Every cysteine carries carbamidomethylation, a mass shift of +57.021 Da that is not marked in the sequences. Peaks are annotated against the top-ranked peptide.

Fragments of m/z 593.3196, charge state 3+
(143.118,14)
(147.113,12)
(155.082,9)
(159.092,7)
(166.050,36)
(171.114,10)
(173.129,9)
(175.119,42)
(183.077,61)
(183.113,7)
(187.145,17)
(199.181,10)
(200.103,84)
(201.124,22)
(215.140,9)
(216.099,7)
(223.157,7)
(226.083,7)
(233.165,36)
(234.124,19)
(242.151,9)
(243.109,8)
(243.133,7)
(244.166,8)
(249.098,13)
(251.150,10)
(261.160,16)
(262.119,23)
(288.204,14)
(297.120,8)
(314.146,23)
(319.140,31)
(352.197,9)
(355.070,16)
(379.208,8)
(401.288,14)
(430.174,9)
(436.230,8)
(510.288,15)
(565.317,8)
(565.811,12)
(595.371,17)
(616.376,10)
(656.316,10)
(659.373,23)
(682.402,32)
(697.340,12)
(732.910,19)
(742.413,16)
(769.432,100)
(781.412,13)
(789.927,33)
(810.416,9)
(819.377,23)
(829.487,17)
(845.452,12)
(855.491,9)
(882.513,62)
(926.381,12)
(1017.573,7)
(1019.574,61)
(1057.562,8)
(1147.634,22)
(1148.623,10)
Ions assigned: 175.12 y1, 288.20 y2, 401.29 y3, 595.37 y5, 682.40 y6, 769.43 y7, 882.51 y8, 1019.57 y9, 510.29 y9++, 1147.63 y10, 659.37 y12++, 732.91 y13++, 789.93 y14++, 200.10 b2, 314.15 b3, 565.32 y10-H2O++, 565.81 y10-NH3++, 781.41 y14-NH3++, 845.45 y15-NH3++, 183.08 b2-NH3, 297.12 b3-NH3, 143.12 internal-GL-CO, 171.11 internal-GL, 173.13 internal-LS-CO, 183.11 internal-LS-H2O, 201.12 internal-LS, 223.16 internal-HL-CO, 234.12 internal-NF-CO, 242.15 internal-LQ, 243.11 internal-QN, 251.15 internal-HL, 262.12 internal-NF, 319.14 internal-NFG, 379.21 internal-LQH, 436.23 internal-GLQH
Leading candidate: AQNFGLQHLSSGHLLR
Reliability: firm
Monoisotopic mass: 1776.9383 Da; Bond coverage: 12 of 15; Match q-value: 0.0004; Protein match: Adenylate kinase 4, mitochondrial (Ak4, Q9WUS0); Organism: Rattus norvegicus; Measured neutral mass: 1776.937 Da; Peptide ends: one end was not made by the enzyme

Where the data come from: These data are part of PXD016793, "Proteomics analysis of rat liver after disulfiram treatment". Organism(s): Rattus norvegicus. Sample details: strain: Sprague-Dawley; material: liver; treatment: none (standard diet alone); dose: 0 mg/kg body weight; medium: standard diet; time: 12 weeks. enzyme=trypsin. MS/MS on Q Exactive, fragmentation by HCD.